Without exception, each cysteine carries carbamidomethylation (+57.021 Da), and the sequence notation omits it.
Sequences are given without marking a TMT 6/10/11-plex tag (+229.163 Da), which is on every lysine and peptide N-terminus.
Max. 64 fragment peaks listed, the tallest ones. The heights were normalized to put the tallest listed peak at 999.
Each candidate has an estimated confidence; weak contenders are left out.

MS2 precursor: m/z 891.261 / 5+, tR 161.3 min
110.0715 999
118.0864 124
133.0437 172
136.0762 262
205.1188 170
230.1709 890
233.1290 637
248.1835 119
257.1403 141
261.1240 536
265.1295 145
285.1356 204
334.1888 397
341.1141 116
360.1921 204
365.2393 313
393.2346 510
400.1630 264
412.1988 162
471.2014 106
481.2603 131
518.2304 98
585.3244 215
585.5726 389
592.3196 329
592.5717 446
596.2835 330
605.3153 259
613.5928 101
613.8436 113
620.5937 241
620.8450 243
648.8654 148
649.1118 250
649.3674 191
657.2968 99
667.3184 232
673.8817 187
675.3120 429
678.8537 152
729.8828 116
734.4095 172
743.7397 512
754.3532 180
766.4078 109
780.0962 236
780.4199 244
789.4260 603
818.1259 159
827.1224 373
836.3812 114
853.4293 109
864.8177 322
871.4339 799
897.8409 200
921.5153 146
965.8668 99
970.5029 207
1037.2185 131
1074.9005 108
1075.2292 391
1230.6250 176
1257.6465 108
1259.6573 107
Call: YPN(deam)CAYKTTQANKHIIVACEGNPYVPVHFDASV 95%
PTMs: deamidation on N3; Molecular formula: C192[13C]12H310N47[15N]3O57S2; Calculated mass: 4451.2651 Da; Matched intensity: 69%; Cleavages seen: 16 of 32; Source protein: Ribonuclease pancreatic (RNASE1, P61823); Precursor neutral mass: 4451.269 Da; Order not fixed by the main ion series: P2-N3, C4-A5, Y6-K7, T8-K13, C19-N22, P23-Y24, P26-V27, H28-A31
What each peak is: y1 = 118.0864, y2 = 205.1188, y6 = 675.3120, y8 = 871.4339, y9 = 970.5029, y11 = 1230.6250, b1 = 393.2346, b3 = 605.3153, b5 = 836.3812, b7++ = 678.8537, b13+++ = 743.7397, b14+++ = 789.4260, b15+++ = 827.1224, b16+++ = 864.8177, b17+++ = 897.8409, b18+++ = 921.5153, b22+++ = 1074.9005, y6-H2O = 657.2968, y8-H2O = 853.4293, a1 = 365.2393, int(PY-CO) = 233.1290, int(HF-CO) = 257.1403, int(PY) = 261.1240, int(HF) = 285.1356, int(PVH) = 334.1888, int(PYV) = 360.1921, int(HFD) = 400.1630, int(HFDA) = 471.2014, int(PVHF) = 481.2603, int(PVHFD) = 596.2835, int(PVHFDA) = 667.3184, immonium H = 110.0715, immonium C(cam) = 133.0437, immonium Y = 136.0762, whole tag = 230.1709, b22+++ isotope = 1075.2292

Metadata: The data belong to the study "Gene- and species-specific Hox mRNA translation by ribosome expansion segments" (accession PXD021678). Organism of origin: Mus musculus. The study asks how a stem-loop in the 5' UTR of mouse Hoxa9 mRNA recruits ribosomes through rRNA expansion segment ES9S. RNA-protein complexes were pulled down with 4xS1m-aptamer fusion RNAs (Hoxa9 elements P3 and P4 in C3H/10T1/2 cell lysate; Hoxa9 IRES180 and an unrelated viral IRES in E11.5 embryo lysate) against an aptamer-only control, and quantified by TMT 6plex. Experimental condition: strain: C3H/10T1/2; material: cell lysate; extract: 4xS1m aptamer RNA pulldown, RNase A eluate. Proteins were digested with trypsin. Data were collected with HCD fragmentation on LTQ Orbitrap Elite.